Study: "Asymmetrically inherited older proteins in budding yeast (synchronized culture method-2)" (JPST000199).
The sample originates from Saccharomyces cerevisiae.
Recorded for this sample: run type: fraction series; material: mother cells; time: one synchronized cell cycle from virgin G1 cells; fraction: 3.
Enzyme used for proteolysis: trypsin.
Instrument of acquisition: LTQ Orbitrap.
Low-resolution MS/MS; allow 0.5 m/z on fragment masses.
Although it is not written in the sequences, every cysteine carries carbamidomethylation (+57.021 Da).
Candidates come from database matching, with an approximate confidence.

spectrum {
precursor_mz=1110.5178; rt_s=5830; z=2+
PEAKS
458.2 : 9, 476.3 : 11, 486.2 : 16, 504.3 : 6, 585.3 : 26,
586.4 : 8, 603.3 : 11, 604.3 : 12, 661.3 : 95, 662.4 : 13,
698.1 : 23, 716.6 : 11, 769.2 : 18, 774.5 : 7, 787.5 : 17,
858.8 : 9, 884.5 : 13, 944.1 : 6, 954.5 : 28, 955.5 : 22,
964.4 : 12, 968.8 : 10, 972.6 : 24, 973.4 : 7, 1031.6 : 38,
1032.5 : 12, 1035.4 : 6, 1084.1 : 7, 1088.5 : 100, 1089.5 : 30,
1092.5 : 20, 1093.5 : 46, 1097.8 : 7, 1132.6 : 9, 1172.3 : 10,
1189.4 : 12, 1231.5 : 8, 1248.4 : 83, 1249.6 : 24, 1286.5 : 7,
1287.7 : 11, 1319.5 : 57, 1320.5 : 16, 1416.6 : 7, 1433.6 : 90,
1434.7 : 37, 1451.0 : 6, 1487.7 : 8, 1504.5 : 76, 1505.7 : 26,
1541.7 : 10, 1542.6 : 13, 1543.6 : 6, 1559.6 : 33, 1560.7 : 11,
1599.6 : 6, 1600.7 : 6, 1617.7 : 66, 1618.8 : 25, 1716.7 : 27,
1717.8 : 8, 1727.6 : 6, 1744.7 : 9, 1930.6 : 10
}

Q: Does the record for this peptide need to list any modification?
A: Negative.

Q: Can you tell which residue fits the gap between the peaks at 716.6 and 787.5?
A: Subtraction gives 70.9, which matches the residue mass of alanine (A) (71.0).

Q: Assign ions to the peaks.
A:
- y3, 476.3
- y4, 604.3
- y5, 661.3
- y6, 774.5
- y8, 1031.6
- y9, 1088.5
- y10, 1248.4
- y11, 1319.5
- y12, 1433.6
- y13, 1504.5
- y14, 1617.7
- y15, 1716.7
- y15^2, 858.8
- y17^2, 944.1
- b5, 504.3
- b6, 603.3
- b7, 716.6
- b8, 787.5
- b11, 1132.6
- b12, 1189.4
- b13, 1286.5
- b15, 1559.6
- b17, 1744.7
- y3-H2O, 458.2
- y10-NH3, 1231.5
- y12-NH3, 1416.6
- y13-NH3, 1487.7
- b5-H2O, 486.2
- b6-H2O, 585.3
- b8-H2O, 769.2
- b9-NH3, 884.5
- b10-H2O, 954.5
- b15-H2O, 1541.7
- b15-NH3, 1542.6
- b17-NH3, 1727.6
- b10 or y18^2, 972.6
- y5 isotope, 662.4
- y8 isotope, 1032.5
- y9 isotope, 1089.5
- y11 isotope, 1320.5
- y12 isotope, 1434.7
- y13 isotope, 1505.7
- b15-NH3 isotope, 1543.6
- b15 isotope, 1560.7
- y14 isotope, 1618.8
- y15 isotope, 1717.8

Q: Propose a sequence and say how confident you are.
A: EFGGIVLANACGPCIGQWDR (0.99)

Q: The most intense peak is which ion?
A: The ion y9 gives the peak at m/z 1088.5; it corresponds to the last 9 residues (GPCIGQWDR), charge 1+.

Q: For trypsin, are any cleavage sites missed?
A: It has none.

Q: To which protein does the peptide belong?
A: Aconitate hydratase, mitochondrial (ACO1, P19414), residues 435 to 454.

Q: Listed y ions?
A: y3, y4, y5, y6, y8, y9, y10, y11, y12, y13, y14, y15 and y17.